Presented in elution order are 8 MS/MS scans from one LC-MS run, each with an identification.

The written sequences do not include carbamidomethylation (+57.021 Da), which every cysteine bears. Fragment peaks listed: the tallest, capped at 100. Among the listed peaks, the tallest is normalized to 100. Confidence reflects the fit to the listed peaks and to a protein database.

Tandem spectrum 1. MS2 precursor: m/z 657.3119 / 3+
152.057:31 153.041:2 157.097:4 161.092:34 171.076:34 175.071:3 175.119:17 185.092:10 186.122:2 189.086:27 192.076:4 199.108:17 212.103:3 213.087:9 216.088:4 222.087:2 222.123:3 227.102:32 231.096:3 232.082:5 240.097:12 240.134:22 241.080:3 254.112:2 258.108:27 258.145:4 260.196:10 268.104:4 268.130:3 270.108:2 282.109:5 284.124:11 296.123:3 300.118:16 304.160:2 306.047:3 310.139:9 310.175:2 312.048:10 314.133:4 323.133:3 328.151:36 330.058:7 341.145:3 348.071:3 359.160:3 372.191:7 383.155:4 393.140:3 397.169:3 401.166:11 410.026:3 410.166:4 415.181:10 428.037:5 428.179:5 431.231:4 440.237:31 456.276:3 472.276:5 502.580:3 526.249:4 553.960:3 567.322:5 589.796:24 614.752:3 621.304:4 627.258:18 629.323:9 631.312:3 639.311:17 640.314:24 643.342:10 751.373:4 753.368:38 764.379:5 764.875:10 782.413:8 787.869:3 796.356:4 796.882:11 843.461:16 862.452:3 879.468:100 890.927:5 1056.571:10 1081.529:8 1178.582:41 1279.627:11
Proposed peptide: TSSTSPETPSDPSQTRYK via the M+1 peak
Conf.: 0.99
Other contenders: none close
Explained intensity: 67%
Residues the ladder does not order: T1-S2, S3-T4, P6-E7, S10-D11, S13-Q14, T15-R16, Y17-K18
Explained peaks: 157.10 is int SP-CO; 161.09 is a2; 171.08 is b2-H2O; 175.07 is int SS; 185.09 is int SP; 189.09 is b2; 199.11 is int TP; 213.09 is int DP; 227.10 is int PE; 231.10 is int ET; 258.11 is b3-H2O; 282.11 is int PSD-H2O; 296.12 is int SPE-H2O; 300.12 is int PSD; 310.14 is int PET-H2O; 310.18 is y2; 314.13 is int SPE; 328.15 is int PET; 359.16 is b4-H2O; 397.17 is int PSDP; 401.17 is int TPSD; 415.18 is int TSPE; 428.18 is int DPSQ; 431.23 is y7-H2O++; 440.24 is y7++; 567.32 is y4; 589.80 is y10++; 627.26 is int PETPSD; 631.31 is y11-H2O++; 640.31 is y11++; 753.37 is y13++; 782.41 is y6; 787.87 is y14-H2O++; 796.88 is y14++; 862.45 is y7-NH3; 879.47 is y7; 890.93 is y16++; 1081.53 is y9; 1178.58 is y10; 1279.63 is y11

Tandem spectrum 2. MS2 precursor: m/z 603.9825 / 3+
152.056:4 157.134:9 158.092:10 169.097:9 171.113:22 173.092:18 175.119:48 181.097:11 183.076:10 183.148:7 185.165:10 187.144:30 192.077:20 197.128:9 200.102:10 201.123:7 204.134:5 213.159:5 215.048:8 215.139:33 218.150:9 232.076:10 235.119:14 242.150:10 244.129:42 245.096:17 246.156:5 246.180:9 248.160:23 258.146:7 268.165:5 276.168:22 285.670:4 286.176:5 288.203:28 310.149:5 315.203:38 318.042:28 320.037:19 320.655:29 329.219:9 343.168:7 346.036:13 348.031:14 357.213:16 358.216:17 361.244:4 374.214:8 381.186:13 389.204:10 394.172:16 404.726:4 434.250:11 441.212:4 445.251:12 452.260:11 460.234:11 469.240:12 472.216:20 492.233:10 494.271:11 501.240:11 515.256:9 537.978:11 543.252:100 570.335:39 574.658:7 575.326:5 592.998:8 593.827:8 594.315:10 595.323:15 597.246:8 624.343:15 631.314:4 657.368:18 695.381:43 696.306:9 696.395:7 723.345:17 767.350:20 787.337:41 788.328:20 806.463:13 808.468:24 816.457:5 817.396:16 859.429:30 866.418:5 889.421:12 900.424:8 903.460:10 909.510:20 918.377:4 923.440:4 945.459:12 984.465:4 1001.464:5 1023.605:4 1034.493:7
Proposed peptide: RADEAPM[Oxidation]ITLATAHPAK via the M+1 peak
Conf.: 0.99
Other contenders: none close
Explained intensity: 36%
Residues the ladder does not order: R1-D3, T12-A13, A16-K17
Explained peaks: 201.12 is y2-NH3; 218.15 is y2; 244.13 is int ATA; 268.17 is int TLA-H2O; 286.18 is int TLA; 310.15 is int TAH; 315.20 is y3; 320.66 is b6++; 343.17 is b3; 357.21 is int LATA; 381.19 is int ATAH; 394.17 is b7++; 434.25 is y4-H2O; 452.26 is y4; 472.22 is b4; 492.23 is b9-H2O++; 501.24 is b9++; 515.26 is a5; 543.25 is b5; 624.34 is y6; 695.38 is y7; 787.34 is b7; 808.47 is y8; 900.42 is b8; 909.51 is y9; 1001.46 is b9

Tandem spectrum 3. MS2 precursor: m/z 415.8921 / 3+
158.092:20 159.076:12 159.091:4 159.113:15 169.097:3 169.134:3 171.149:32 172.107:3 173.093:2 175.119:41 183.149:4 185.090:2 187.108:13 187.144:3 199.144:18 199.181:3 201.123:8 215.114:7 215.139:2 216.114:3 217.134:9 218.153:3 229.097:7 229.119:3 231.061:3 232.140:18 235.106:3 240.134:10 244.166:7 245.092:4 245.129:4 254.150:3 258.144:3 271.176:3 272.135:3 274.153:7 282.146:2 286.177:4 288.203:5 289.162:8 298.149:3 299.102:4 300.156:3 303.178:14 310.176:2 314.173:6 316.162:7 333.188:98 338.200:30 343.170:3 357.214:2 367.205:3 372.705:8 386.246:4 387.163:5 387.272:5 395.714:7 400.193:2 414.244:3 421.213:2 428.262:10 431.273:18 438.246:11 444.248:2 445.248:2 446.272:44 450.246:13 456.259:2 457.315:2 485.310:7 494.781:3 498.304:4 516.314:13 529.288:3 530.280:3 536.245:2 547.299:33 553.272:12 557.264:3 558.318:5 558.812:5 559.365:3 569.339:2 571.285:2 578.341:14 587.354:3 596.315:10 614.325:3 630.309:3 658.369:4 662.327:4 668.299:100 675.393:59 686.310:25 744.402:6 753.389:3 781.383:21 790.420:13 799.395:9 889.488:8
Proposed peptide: EGLRDDLLTGR via the M+1 peak
Conf.: 0.99
Other contenders: none close
Explained intensity: 48%
Residues the ladder does not order: G2-L3
Explained peaks: 158.09 is y1-NH3; 159.08 is a2; 175.12 is y1; 187.14 is int LT-CO; 201.12 is int DL-CO; 215.11 is y2-NH3; 215.14 is int LT; 229.12 is int DL; 231.06 is int DD; 232.14 is y2; 271.18 is y5-H2O++; 272.14 is int RD; 282.15 is b3-H2O; 300.16 is b3; 316.16 is y3-NH3; 333.19 is y3; 387.16 is int RDD; 428.26 is y4-H2O; 438.25 is b4-H2O; 446.27 is y4; 456.26 is b4; 553.27 is b5-H2O; 558.32 is y10++; 571.29 is b5; 668.30 is b6-H2O; 686.31 is b6; 781.38 is b7-H2O; 799.40 is b7

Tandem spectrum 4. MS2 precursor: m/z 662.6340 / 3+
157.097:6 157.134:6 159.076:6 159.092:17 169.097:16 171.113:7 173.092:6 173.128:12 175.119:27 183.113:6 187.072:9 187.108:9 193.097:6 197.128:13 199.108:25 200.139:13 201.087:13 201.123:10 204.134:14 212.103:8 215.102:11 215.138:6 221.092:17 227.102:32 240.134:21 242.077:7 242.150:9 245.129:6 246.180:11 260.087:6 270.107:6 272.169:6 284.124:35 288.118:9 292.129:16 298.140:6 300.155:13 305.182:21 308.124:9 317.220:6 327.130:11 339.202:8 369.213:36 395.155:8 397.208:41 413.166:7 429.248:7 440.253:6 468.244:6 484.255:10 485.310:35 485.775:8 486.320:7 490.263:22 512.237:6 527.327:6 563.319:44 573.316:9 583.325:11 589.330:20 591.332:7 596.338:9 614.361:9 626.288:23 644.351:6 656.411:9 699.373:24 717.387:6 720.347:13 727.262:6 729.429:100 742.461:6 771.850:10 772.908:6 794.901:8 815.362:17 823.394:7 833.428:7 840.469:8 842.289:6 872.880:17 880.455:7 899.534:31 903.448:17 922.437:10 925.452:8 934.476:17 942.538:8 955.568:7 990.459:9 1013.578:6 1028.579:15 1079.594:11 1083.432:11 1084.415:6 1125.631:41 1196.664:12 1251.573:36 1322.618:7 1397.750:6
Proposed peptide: AAVDSGYAPNDWQVGQTGK + a sodium ion in place of a proton (+21.982 Da) (site open)
Conf.: 0.90
Other contenders: none close
Explained peaks: 159.09 is Imm-W; 187.11 is y2-NH3; 204.13 is y2; 242.15 is b3; 305.18 is y3; 490.26 is y5; 589.33 is y6; 626.29 is y11++; 699.37 is y7-H2O; 717.39 is y7; 771.85 is y14++; 815.36 is y15++; 872.88 is y16++; 1083.43 is b11; 1251.57 is y11; 1322.62 is y12

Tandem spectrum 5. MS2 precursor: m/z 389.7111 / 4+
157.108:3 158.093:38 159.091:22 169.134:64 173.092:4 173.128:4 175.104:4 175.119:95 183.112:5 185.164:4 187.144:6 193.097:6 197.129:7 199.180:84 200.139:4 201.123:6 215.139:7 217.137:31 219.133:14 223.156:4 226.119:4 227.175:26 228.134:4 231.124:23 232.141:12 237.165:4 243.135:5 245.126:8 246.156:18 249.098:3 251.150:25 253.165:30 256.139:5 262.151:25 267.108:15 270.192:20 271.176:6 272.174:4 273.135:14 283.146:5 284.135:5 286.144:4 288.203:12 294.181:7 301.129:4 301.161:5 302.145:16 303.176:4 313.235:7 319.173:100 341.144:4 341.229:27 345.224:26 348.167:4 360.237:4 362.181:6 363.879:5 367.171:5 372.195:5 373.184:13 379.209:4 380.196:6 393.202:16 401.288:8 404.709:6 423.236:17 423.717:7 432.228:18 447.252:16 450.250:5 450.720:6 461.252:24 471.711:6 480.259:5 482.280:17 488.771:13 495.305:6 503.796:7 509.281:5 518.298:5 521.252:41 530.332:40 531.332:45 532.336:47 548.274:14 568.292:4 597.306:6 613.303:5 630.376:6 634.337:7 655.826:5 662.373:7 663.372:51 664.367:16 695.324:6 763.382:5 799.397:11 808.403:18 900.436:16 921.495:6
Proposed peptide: LINWKHELMAGSR via the M+1 peak
Conf.: 0.99
Other contenders: none close
Explained intensity: 38%
Residues the ladder does not order: N3-K5, M9-A10
Explained peaks: 157.11 is y1-H2O; 158.09 is y1-NH3; 159.09 is Imm-W; 175.12 is y1; 199.18 is a2; 227.18 is b2; 245.13 is y2-NH3; 262.15 is y2; 301.16 is y3-H2O; 302.15 is y3-NH3; 319.17 is y3; 362.18 is int HEL-H2O; 372.20 is y4-H2O; 373.18 is y4-NH3; 380.20 is int HEL; 450.72 is y8++; 461.25 is b7++; 509.28 is b4-H2O; 521.25 is y5; 634.34 is y6; 655.83 is y11-H2O++; 763.38 is y7; 900.44 is y8; 921.50 is b7

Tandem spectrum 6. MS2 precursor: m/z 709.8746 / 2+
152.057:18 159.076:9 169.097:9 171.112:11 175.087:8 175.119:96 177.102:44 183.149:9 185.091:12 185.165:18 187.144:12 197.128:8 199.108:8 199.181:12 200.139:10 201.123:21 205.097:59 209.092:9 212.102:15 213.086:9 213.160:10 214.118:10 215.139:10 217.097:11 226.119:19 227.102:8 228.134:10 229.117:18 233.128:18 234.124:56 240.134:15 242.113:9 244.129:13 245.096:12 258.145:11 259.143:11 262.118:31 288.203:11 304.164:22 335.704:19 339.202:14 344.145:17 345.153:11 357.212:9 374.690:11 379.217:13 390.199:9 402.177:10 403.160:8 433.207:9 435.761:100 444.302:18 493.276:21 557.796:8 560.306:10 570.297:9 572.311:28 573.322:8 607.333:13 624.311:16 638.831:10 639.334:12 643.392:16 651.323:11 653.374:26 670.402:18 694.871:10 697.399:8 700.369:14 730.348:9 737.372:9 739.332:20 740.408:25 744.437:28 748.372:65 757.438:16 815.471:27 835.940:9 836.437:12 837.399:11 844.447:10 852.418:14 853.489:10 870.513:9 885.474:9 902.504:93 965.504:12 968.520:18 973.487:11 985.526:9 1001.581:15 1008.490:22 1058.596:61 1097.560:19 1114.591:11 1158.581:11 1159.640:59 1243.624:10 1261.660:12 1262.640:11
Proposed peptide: GFVEDLSPEIRR via the M+1 peak
Conf.: 0.99
Other contenders: none close
Explained intensity: 33%
Residues the ladder does not order: G1-F2, P8-E9, I10-R11
Explained peaks: 175.12 is y1; 177.10 is a2; 205.10 is b2; 304.16 is b3; 344.15 is int VED; 379.22 is y6++; 433.21 is b4; 435.76 is y7++; 444.30 is y3; 493.28 is y8++; 557.80 is y9++; 607.33 is y10++; 653.37 is y5-NH3; 670.40 is y5; 700.37 is precursor-H2O++; 730.35 is b7-H2O; 740.41 is y6-NH3; 757.44 is y6; 853.49 is y7-NH3; 870.51 is y7; 968.52 is y8-NH3; 985.53 is y8; 1097.56 is y9-NH3; 1114.59 is y9; 1243.62 is b11

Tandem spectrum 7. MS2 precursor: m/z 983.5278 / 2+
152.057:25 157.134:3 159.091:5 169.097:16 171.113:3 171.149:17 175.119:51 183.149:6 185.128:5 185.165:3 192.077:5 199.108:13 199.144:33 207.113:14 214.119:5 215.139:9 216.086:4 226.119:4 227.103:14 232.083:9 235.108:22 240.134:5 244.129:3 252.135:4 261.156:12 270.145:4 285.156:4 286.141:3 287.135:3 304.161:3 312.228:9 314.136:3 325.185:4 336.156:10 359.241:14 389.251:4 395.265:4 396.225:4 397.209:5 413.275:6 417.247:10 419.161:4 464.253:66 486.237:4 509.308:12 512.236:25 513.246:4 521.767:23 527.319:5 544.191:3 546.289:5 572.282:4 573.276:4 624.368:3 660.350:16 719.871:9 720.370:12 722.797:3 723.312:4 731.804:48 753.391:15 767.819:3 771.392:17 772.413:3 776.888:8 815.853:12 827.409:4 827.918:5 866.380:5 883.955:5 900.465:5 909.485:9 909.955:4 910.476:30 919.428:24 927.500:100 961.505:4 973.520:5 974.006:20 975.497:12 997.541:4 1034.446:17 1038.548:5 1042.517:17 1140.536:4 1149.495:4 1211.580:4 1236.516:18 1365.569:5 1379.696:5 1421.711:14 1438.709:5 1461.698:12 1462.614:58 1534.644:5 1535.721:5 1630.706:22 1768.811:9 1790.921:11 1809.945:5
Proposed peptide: VVITNPIADDPQRELER via the M+1 peak
Conf.: 0.99
Other contenders: none close
Explained intensity: 39%
Residues the ladder does not order: I7-D9, P11-R13
Explained peaks: 171.15 is a2; 175.12 is y1; 199.14 is b2; 287.14 is y2-NH3; 304.16 is y2; 312.23 is b3; 325.19 is int NPI; 395.27 is b4-H2O; 396.23 is int NPIA; 397.21 is int PIAD; 413.28 is b4; 417.25 is y3; 509.31 is b5-H2O; 512.24 is int PIADD; 521.77 is y8++; 527.32 is b5; 546.29 is y4; 624.37 is b6; 719.87 is y12++; 720.37 is y12++ 13C; 753.39 is int PQRELE; 776.89 is y13++; 827.41 is y14++; 827.92 is y14++ 13C; 883.96 is y15++; 909.49 is y7-H2O; 910.48 is y7-NH3; 927.50 is y7; 1038.55 is b10; 1140.54 is y9-NH3; 1421.71 is y12-NH3; 1790.92 is b16

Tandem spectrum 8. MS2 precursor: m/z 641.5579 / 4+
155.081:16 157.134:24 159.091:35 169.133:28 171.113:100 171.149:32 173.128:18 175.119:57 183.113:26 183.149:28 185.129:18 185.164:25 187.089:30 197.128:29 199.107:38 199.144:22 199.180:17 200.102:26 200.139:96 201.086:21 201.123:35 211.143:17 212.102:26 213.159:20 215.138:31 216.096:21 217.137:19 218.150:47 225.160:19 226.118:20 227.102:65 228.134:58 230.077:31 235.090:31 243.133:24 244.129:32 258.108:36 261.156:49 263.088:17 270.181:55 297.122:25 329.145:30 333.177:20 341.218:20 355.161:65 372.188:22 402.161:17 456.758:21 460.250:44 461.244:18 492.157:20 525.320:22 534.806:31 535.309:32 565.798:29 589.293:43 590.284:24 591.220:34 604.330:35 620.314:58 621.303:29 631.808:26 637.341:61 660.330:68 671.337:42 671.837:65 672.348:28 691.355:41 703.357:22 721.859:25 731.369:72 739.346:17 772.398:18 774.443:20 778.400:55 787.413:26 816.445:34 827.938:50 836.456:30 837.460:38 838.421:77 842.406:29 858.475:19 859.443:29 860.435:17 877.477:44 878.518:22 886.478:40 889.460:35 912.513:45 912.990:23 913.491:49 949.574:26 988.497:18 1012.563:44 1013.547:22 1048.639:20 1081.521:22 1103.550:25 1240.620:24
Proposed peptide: MMDNVVDASRFPLPEQAAEAQNK via the M+2 peak
Conf.: 0.85
Other contenders: none close
Explained intensity: 15%
Residues the ladder does not order: D3-N4, V6-R10, F11-Q16, A20-Q21, N22-K23
Explained peaks: 235.09 is a2; 244.13 is y2-NH3; 261.16 is y2; 263.09 is b2; 372.19 is y3-NH3; 460.25 is y4; 492.16 is b4; 589.29 is y5; 591.22 is b5; 660.33 is y6; 721.86 is y13++; 731.37 is y7; 842.41 is y8-NH3

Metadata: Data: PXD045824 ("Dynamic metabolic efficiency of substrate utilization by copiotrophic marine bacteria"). Species listed for the study: Alteromonas macleodii and Ruegeria pomeroyi DSS-3. Experimental condition: strain: DSS-3; material: cells; medium: glucose + acetate. Digestion of the proteins employed trypsin. The instrument in this experiment was Orbitrap Fusion.